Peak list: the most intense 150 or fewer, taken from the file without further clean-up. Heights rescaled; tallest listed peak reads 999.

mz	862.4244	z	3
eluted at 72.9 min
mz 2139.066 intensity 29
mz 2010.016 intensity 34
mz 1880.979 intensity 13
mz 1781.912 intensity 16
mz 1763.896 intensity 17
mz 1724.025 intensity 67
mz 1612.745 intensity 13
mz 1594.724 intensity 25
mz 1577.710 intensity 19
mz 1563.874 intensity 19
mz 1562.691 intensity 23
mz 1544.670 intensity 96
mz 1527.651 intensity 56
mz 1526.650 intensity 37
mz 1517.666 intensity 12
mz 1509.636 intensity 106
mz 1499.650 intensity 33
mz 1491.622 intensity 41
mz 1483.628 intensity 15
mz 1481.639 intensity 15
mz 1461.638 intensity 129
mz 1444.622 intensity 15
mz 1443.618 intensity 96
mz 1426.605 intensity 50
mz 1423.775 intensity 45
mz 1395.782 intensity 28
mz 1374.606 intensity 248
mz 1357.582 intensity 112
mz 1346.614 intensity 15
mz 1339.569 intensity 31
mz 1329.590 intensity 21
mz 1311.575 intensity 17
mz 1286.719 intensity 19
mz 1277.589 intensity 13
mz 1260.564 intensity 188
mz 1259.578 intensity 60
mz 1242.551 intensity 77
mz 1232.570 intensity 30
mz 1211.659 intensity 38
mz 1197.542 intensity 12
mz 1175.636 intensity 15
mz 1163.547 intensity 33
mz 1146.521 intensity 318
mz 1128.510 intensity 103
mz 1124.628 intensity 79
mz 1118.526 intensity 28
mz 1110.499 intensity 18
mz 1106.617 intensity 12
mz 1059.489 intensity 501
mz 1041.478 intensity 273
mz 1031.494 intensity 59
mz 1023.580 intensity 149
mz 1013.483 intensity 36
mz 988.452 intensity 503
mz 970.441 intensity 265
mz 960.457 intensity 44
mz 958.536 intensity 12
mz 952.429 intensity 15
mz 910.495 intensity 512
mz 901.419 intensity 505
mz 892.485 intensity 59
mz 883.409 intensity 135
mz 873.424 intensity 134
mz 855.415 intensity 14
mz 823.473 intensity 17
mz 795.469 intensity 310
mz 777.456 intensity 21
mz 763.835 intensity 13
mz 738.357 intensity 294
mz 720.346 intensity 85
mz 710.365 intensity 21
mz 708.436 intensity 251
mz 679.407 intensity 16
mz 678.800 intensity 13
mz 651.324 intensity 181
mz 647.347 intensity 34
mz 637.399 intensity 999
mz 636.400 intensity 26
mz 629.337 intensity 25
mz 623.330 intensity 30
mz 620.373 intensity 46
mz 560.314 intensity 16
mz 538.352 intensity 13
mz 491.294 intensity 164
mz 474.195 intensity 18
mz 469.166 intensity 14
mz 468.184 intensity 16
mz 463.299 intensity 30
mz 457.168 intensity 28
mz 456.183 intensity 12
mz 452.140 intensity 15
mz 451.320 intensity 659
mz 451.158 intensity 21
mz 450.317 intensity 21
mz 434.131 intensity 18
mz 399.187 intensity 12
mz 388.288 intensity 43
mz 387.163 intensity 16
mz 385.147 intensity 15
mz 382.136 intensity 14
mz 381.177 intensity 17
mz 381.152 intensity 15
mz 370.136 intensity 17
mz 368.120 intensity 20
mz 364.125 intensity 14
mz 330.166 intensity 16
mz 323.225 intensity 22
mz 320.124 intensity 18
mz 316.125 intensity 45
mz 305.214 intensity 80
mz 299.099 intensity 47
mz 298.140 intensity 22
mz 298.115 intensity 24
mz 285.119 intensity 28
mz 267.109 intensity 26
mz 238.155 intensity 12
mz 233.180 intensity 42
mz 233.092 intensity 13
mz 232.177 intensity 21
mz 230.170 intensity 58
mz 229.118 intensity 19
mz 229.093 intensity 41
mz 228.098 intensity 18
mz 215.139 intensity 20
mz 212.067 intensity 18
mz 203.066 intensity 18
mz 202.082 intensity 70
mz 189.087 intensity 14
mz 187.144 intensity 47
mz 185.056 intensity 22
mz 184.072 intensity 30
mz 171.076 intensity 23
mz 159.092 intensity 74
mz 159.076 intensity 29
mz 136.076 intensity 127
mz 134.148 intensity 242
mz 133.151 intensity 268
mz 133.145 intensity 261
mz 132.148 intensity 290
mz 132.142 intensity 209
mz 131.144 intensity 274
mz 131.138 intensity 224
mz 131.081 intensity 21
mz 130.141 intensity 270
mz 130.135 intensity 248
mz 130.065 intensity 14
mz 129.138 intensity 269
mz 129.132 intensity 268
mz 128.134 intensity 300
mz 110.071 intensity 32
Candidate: (+304.21)-WC(+57.02)SYSASNNSTIDSAWK(+304.21)
Confidence: secure, 99%
Mods: a TMTpro tag on the N-terminus, carbamidomethylation on C2 and a TMTpro tag on K17
Precursor error: +0.0 ppm
Matched intensity: 86%
Bonds covered: 16 of 16
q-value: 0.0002
Neutral mass: 2584.251 Da
Stretches of unproven order: none
Annotated peaks:
mz,ion
451.320,y1 +K(+304.21)
637.399,y2 +W
708.436,y3 +A
795.469,y4 +S
910.495,y5 +D
1023.580,y6 +I
1124.628,y7 +T
1211.659,y8 +S
491.294,b1 +(+304.21)-W
651.324,b2 +C(+57.02)
738.357,b3 +S
901.419,b4 +Y
988.452,b5 +S
1059.489,b6 +A
1146.521,b7 +S
1260.564,b8 +N
1374.606,b9 +N
1461.638,b10 +S
1562.691,b11 +T
620.373,y2-NH3
777.456,y4-H2O
892.485,y5-H2O
1106.617,y7-H2O
720.346,b3-H2O
883.409,b4-H2O
970.441,b5-H2O
1041.478,b6-H2O
1128.510,b7-H2O
1242.551,b8-H2O
1357.582,b9-NH3
1443.618,b10-H2O
1544.670,b11-H2O
463.299,a1
623.330,a2
710.365,a3
873.424,a4
960.457,a5
1031.494,a6
1118.526,a7
1232.570,a8
1346.614,a9
131.081,SA-CO internal
159.076,SA internal
171.076,ST-H2O internal
184.072,SN-H2O internal
185.056,DS-H2O internal
187.144,TI-CO internal
189.087,ST internal
202.082,SN internal
203.066,DS internal
215.139,TI internal
229.093,NN internal
229.118,ID internal
298.115,SNN-H2O internal
316.125,SNN internal
330.166,TID internal
387.163,ASNN internal
136.076,imm(Y)
159.092,imm(W)
305.214,whole tag
128.134,tag reporter
129.132,tag reporter
129.138,tag reporter
130.135,tag reporter
130.141,tag reporter
131.138,tag reporter
131.144,tag reporter
132.142,tag reporter
132.148,tag reporter
133.145,tag reporter
133.151,tag reporter
134.148,tag reporter
1444.622,b10-H2O isotope

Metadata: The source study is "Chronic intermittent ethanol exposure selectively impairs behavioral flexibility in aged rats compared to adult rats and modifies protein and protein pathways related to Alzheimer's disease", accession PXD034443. The sample was prepared from Rattus norvegicus. The sample: material: hippocampus; time: aged (70 weeks old at start); tmt mix: ethanol gavage and water gavage rats; fraction: 9. Proteins were cut into peptides with trypsin. Run on Q Exactive HF.